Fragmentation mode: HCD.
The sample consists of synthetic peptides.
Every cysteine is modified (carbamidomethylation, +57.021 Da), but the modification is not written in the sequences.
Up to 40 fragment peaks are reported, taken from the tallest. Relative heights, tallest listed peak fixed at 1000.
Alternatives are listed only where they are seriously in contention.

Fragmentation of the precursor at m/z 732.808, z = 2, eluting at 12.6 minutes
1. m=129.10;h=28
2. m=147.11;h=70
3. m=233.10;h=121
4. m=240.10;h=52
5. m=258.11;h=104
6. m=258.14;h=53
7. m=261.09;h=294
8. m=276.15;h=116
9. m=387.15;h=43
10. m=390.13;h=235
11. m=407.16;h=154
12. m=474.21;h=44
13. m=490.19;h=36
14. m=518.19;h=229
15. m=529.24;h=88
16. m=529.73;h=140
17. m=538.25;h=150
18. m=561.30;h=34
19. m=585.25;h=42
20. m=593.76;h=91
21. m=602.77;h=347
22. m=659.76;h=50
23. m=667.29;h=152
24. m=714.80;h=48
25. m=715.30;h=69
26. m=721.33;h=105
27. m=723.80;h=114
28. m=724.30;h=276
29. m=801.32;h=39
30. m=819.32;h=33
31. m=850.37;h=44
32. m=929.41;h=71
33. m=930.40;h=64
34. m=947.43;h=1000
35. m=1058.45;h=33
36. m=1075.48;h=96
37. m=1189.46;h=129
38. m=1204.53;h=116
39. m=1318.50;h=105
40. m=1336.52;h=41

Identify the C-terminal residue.
Lysine, i.e. K.

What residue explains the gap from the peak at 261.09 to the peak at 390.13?
Delta = 129.04; match: glutamate (E) (residue mass 129.04).

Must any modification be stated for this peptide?
Modifications to report: none.

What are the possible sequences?
- MEEQPECREEK - confident

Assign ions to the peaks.
m/z 129.10: y1-H2O
m/z 147.11: y1
m/z 233.10: a2
m/z 240.10: EQ-H2O internal
m/z 258.11: EQ internal
m/z 258.14: y2-H2O
m/z 261.09: b2
m/z 276.15: y2
m/z 390.13: b3
m/z 474.21: y7++
m/z 490.19: a4
m/z 518.19: b4
m/z 529.24: y8-H2O++
m/z 529.73: y8-NH3++
m/z 538.25: y8++
m/z 561.30: y4
m/z 593.76: y9-H2O++
m/z 602.77: y9++
m/z 659.76: b10++
m/z 667.29: y10++
m/z 721.33: y5
m/z 723.80: prec-H2O++
m/z 724.30: prec-NH3++
m/z 801.32: PECREE internal
m/z 850.37: y6
m/z 929.41: y7-H2O
m/z 930.40: y7-NH3
m/z 947.43: y7
m/z 1058.45: y8-NH3
m/z 1075.48: y8
m/z 1189.46: b9
m/z 1204.53: y9
m/z 1318.50: b10

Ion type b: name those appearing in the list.
b2, b3, b4, b9 and b10.

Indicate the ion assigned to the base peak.
m/z 947.43 is y7: the last 7 residues (PECREEK), charge 1+.